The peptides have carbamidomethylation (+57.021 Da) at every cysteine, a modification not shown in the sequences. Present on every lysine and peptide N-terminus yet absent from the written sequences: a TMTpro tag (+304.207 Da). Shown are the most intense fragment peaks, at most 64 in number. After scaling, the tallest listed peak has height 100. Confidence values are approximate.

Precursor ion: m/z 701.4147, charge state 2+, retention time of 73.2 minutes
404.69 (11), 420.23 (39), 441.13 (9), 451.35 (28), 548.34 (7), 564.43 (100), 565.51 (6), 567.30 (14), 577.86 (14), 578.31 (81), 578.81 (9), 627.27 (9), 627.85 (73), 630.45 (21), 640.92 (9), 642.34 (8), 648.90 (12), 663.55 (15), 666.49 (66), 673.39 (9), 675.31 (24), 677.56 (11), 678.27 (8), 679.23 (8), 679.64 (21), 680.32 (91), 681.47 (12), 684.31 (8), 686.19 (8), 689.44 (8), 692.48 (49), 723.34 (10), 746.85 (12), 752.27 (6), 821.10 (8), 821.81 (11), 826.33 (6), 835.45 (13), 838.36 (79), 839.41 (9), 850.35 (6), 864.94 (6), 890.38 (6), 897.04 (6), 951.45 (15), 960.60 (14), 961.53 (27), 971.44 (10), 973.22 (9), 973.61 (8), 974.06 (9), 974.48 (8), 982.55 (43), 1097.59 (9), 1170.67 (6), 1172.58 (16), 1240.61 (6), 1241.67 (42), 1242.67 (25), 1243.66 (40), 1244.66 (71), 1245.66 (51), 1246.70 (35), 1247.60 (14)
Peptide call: DFGVDLK (prob. 0.99)
Modified residues: only the fixed ones | Formula: C52[13C]14H106N10[15N]4O18 | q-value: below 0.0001 | Source protein: CO dehydrogenase accessory protein CooC (Nickel insertion) (KY5_4349c, A0A291QCY7) | Residues: 204-210 | Species: Streptomyces formicae | Measured neutral mass: 1400.815 Da
Assigned peaks:
404.69 11 unassigned
420.23 39 b1
441.13 9 unassigned
451.35 28 y1
548.34 7 unassigned
564.43 100 y2
565.51 6 y2 isotope
567.30 14 b2
577.86 14 unassigned
578.31 81 unassigned
578.81 9 unassigned
627.27 9 unassigned
627.85 73 unassigned
630.45 21 unassigned
640.92 9 unassigned
642.34 8 unassigned
648.90 12 unassigned
663.55 15 unassigned
666.49 66 unassigned
673.39 9 unassigned
675.31 24 unassigned
677.56 11 unassigned
678.27 8 unassigned
679.23 8 unassigned
679.64 21 unassigned
680.32 91 unassigned
681.47 12 unassigned
684.31 8 unassigned
686.19 8 unassigned
689.44 8 unassigned
692.48 49 prec-18^2
723.34 10 b4
746.85 12 unassigned
752.27 6 unassigned
821.10 8 unassigned
821.81 11 unassigned
826.33 6 unassigned
835.45 13 y5
838.36 79 b5
839.41 9 b5 isotope
850.35 6 unassigned
864.94 6 unassigned
890.38 6 unassigned
897.04 6 unassigned
951.45 15 b6
960.60 14 unassigned
961.53 27 unassigned
971.44 10 unassigned
973.22 9 unassigned
973.61 8 unassigned
974.06 9 unassigned
974.48 8 unassigned
982.55 43 y6
1097.59 9 unassigned
1170.67 6 unassigned
1172.58 16 unassigned
1240.61 6 unassigned
1241.67 42 unassigned
1242.67 25 unassigned
1243.66 40 unassigned
1244.66 71 unassigned
1245.66 51 unassigned
1246.70 35 unassigned
1247.60 14 unassigned

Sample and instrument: The sample material stems from Streptomyces formicae. The sample: material: whole-cell biomass; medium: SFM agar; time: 5 days growth. Proteins were cut into peptides with trypsin. The instrument was Orbitrap Eclipse, and the fragmentation method was CID. The fragment scans are low resolution (about ±0.5 m/z).